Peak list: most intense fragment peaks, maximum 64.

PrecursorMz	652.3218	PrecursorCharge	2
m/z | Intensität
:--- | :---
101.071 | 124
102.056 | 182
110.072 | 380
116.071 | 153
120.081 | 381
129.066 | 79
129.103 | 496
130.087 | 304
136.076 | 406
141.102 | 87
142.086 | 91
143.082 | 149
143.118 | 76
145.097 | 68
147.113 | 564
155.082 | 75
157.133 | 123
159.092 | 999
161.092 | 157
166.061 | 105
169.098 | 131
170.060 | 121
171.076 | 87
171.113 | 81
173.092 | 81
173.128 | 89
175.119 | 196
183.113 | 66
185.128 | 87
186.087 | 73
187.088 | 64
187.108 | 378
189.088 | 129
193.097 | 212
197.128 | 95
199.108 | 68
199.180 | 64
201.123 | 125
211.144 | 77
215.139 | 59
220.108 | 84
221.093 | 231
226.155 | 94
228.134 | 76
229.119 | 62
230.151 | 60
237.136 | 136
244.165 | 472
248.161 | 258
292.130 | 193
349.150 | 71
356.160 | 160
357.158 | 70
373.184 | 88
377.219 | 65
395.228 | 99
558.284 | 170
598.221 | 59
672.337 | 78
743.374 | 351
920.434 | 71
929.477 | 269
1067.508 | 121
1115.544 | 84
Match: STWK(+58.01)ANYFTK - 75%; another sequence or form - 25%
Neutral mass: 1302.629 Da
Labelled peaks: 147.11 = y1, 248.16 = y2, 395.23 = y3, 558.28 = y4, 672.34 = y5, 743.37 = y6, 929.48 = y7, 1115.54 = y8, 189.09 = b2, 129.10 = y1-H2O, 130.09 = y1-NH3, 230.15 = y2-H2O, 377.22 = y3-H2O, 171.08 = b2-H2O, 357.16 = b3-H2O, 161.09 = a2, 186.09 = internal AN, 349.15 = internal ANY, 120.08 = imm F, 136.08 = imm Y, 159.09 = imm W

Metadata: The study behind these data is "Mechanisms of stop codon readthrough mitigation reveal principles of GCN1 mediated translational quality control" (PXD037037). Species listed for the study: Caenorhabditis elegans and Homo sapiens. Protein digestion was performed with trypsin. Acquired on Q Exactive HF with HCD.